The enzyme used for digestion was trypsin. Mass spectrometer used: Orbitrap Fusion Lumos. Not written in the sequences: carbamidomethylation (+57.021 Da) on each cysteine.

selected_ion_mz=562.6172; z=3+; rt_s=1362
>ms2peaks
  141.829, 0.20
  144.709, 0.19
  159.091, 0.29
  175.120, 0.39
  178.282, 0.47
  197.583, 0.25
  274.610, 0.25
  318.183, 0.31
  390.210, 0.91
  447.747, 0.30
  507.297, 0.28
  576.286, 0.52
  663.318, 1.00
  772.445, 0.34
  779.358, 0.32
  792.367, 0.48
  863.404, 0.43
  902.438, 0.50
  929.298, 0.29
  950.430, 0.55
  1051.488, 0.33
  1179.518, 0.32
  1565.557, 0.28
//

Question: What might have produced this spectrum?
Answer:
#1 KLAGHQTSAESWGTGR (confidence 0.99)

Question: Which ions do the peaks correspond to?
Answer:
159.091 W immonium
175.120 y1
318.183 b6^2
390.210 y4
447.747 b9^2
507.297 b5
576.286 y5
663.318 y6
792.367 y7
863.404 y8
950.430 y9
1051.488 y10
1179.518 y11

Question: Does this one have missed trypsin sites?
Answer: 1, located after K1.

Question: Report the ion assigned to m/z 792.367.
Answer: m/z 792.367, ion y7, the last 7 residues (ESWGTGR), charge 1+.